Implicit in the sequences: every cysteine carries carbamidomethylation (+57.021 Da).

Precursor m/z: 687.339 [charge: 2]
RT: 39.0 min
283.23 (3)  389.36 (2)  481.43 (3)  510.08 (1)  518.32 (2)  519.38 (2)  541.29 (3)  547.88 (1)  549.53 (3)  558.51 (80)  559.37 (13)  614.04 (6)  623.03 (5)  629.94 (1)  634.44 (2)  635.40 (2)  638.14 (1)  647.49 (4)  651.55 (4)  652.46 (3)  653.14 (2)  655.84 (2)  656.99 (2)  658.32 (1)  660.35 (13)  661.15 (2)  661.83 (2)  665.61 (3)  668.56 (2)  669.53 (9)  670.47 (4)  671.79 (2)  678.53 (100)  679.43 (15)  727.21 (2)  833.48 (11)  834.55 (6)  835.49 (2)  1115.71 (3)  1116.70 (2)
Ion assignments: precursor-H2O^2 at 678.53 | y9^2 at 558.51 | y6 at 833.48 | y10-H2O^2 at 614.04 | y6 M+1 at 834.55 | y10^2 at 623.03 | y5 at 647.49 | y9 at 1115.71 | b5 at 541.29 | y7^2 at 481.43 | y9 M+1 at 1116.70 | y4 at 518.32 | y3 at 389.36
First choice: EEPGKWEELTR, very strong
Modified residues: none; Monoisotopic mass: 1372.6623 Da; Backbone bonds with an ion: 7 of 10; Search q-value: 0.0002; From protein: Neural cell adhesion molecule L1-like protein (Chl1, P70232); Taxon: Mus musculus; Measured neutral mass: 1372.663 Da

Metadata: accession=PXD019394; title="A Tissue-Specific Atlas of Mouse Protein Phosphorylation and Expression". The sample was taken from Mus musculus. Conditions of this sample: run type: fraction series; material: brain; extract: whole proteome, in-gel tryptic digest; fraction: 3. Proteolysis: trypsin. Instrument and fragmentation method: LTQ Orbitrap, CID. MS2 resolution: low (0.5 m/z tolerance).